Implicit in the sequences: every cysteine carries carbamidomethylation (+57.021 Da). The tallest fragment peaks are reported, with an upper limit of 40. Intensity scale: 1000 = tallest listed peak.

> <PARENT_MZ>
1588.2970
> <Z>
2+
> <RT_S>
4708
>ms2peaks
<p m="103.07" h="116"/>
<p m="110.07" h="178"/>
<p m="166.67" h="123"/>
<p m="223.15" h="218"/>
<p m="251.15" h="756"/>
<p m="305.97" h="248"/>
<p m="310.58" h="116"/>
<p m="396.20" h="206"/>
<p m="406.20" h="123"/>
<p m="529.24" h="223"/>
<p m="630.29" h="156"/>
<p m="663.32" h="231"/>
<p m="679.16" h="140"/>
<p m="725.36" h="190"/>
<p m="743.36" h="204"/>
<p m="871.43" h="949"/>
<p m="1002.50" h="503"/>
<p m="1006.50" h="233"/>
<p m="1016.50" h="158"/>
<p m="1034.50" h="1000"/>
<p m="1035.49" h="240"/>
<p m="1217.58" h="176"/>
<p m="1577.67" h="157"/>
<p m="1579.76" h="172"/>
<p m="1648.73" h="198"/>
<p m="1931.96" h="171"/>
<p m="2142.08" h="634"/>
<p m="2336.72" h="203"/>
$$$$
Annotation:
H immonium	110.07
a2	223.15
b2	251.15
b3-18	396.20
y4	406.20
b4	529.24
b5	630.29
y6	663.32
b6-18	725.36
b6	743.36
b7	871.43
y9	1002.50
a8	1006.50
b8-18	1016.50
b8	1034.50
y12	1217.58
p-17^2	1579.76
y19	1931.96
y21	2142.08
First choice: HLYDTLQYPIGLIASSWGGTPIEAWSSGR, 0.90
Modified residues: none
Precursor mass error: +0.6 ppm
Matched intensity: 81%
Source protein: Sialate O-acetylesterase (SIAE, Q9HAT2)

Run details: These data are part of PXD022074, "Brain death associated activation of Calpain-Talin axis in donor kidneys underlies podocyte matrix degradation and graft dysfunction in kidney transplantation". The sample under study is from Homo sapiens. Conditions of this sample: run type: fraction series; material: kidney cortex biopsy, pooled; fraction: gel slice 19. Protein cleavage by trypsin. The instrument was Q Exactive HF.